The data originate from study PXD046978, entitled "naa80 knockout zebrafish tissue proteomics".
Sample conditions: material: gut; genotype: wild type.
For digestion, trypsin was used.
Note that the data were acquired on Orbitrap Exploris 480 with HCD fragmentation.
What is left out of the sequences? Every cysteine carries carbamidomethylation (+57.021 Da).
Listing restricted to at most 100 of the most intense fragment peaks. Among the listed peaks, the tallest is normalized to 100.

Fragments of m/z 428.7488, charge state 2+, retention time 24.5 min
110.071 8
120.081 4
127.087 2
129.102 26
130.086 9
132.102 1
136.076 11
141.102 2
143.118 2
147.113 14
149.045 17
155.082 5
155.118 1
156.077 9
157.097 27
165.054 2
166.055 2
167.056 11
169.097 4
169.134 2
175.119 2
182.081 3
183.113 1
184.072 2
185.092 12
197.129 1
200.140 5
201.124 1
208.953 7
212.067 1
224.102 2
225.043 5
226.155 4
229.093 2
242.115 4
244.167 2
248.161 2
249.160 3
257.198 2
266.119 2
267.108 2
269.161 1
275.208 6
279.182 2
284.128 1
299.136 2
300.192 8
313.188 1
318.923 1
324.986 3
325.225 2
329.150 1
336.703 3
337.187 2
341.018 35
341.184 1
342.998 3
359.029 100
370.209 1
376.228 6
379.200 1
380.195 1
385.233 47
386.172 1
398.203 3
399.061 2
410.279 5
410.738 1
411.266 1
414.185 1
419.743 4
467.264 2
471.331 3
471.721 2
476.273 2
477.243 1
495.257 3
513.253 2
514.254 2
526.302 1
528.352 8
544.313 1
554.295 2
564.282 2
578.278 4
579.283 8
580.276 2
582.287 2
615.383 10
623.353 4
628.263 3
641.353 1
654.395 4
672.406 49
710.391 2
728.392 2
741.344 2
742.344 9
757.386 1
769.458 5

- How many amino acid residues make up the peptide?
  Residue count: 9.

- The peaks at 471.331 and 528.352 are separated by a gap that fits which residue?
  Observed difference: 57.021. Matching residue: glycine (G). Residue mass: 57.021.

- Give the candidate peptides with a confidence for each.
  SPGSGPVKK (very strong)

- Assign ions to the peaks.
  y1-H2O 129.102
y1-NH3 130.086
y1 147.113
a2 157.097
b2 185.092
b3-H2O 224.102
b3 242.115
y2-H2O 257.198
y2 275.208
internal-PGSG 299.136
internal-PVK 325.225
b4 329.150
y7^2+ 336.703
internal-SGPV 341.184
y8-H2O^2+ 376.228
y8^2+ 385.233
b5 386.172
prec-H2O^2+ 419.743
y4 471.331
internal-PGSGPV 495.257
y5 528.352
a7 554.295
b7-H2O 564.282
b7 582.287
y6 615.383
y7-H2O 654.395
y7 672.406
b8 710.391
y8 769.458

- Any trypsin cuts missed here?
  Missed cleavage count: 1; located after K8.

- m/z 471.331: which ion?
  m/z 471.331 is identified as y4, representing the last 4 residues (PVKK), charge 1+.